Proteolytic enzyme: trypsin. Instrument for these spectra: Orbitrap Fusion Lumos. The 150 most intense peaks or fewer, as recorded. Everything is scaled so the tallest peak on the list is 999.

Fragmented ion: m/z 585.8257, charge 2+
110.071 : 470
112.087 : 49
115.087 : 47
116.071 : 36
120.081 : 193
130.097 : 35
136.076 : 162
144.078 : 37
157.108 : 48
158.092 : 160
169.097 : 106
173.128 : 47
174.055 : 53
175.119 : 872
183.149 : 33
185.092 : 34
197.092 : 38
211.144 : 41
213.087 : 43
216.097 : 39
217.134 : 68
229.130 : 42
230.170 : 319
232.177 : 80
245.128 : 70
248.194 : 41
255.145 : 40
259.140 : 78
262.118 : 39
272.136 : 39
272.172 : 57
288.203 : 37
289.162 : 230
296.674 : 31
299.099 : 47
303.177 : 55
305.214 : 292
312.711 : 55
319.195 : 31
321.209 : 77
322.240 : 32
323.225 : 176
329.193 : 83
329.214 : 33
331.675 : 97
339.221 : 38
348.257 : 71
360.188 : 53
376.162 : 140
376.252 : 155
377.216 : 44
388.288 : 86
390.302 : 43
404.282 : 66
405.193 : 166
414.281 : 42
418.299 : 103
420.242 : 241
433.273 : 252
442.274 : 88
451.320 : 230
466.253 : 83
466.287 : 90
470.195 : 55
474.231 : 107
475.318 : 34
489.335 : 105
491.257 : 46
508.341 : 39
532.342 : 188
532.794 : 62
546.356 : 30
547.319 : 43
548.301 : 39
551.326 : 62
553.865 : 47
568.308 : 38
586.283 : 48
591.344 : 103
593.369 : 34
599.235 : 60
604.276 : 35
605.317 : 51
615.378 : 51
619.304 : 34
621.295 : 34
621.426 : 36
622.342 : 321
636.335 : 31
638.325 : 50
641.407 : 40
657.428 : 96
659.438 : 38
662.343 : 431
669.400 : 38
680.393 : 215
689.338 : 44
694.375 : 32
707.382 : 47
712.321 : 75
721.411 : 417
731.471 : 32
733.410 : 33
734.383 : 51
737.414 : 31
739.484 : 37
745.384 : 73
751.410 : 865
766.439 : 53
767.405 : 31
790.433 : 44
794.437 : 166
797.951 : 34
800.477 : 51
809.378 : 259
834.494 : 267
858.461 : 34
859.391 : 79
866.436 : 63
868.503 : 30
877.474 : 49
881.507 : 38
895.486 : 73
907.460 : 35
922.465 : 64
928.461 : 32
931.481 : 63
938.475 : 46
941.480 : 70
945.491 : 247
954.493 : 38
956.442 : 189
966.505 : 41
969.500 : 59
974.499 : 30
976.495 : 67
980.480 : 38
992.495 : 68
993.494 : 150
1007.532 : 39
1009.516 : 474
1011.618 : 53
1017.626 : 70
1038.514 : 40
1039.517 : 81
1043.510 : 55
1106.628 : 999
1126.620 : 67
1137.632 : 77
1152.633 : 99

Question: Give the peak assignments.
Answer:
175.12: y1
377.22: y3
491.26: y4
638.33: y5
751.41: y6
420.24: b1
680.39: b3
794.44: b4
895.49: b5
157.11: y1-H2O
158.09: y1-NH3
259.14: y2-NH3
360.19: y3-NH3
474.23: y4-NH3
621.30: y5-NH3
734.38: y6-NH3
877.47: b5-H2O
766.44: a4
112.09: imm. R-NH3
120.08: imm. F
305.21: whole tag

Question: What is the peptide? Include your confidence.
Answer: (tmtpro)-DIFNTTR, probability 98%

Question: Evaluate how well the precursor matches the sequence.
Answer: With a calculated m/z of 585.8255, the error comes to +0.3 ppm.

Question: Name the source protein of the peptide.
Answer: Piezo-type mechanosensitive ion channel component 1 (Piezo1, E2JF22), residues 114 to 120.